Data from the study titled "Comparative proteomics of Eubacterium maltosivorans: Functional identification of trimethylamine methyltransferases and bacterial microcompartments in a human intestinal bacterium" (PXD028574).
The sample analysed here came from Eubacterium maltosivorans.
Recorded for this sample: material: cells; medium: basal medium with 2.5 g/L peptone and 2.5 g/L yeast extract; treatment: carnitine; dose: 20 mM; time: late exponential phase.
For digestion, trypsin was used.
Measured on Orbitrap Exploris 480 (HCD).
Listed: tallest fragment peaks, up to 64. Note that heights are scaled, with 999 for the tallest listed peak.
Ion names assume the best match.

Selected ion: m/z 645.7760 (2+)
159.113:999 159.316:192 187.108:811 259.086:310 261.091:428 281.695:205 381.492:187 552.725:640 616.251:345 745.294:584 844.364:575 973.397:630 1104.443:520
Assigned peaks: y2 = 259.086, y5 = 616.251, y6 = 745.294, y7 = 844.364, y8 = 973.397, y9 = 1104.443, y9++ = 552.725, b2 = 187.108, a2 = 159.113, internal ME = 261.091
Rank 1: SVMEVEKNDHC
ID confidence: confident
Also possible: nothing close
Chemical formula: C51H83N15O20S2; Precursor mass error: -0.4 ppm